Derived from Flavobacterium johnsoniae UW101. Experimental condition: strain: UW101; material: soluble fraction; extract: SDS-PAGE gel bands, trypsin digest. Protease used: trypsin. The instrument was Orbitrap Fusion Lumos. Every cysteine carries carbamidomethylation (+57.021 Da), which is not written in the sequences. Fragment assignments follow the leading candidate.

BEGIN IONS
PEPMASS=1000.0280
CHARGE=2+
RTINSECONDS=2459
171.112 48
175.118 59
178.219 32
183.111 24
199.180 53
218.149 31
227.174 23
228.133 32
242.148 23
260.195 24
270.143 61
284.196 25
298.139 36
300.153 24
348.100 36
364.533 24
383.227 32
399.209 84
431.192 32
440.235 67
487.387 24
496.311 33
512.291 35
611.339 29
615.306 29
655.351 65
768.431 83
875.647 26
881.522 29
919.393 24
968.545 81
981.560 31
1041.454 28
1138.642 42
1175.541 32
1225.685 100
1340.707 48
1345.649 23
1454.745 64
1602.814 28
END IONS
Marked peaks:
* 171.112 = b2
* 175.118 = y1
* 199.180 = IL-CO internal
* 227.174 = IL internal
* 228.133 = LN internal
* 284.196 = b3
* 399.209 = y3
* 512.291 = y4
* 655.351 = y5
* 768.431 = y6
* 881.522 = y7
* 968.545 = y8
* 1138.642 = y10
* 1225.685 = y11
* 1340.707 = y12
* 1454.745 = y13
ID: AVLNFNDSGLSILE[+14.0157]ISHR, 0.90
Elemental formula: C88H143N25O28 | Precursor mass error: -6.0 ppm | Share of listed intensity explained: 54% | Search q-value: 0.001 | From protein: Phosphoserine aminotransferase (serC, A5FH28) | Protein positions: 24-41 | Protein's organism: Flavobacterium johnsoniae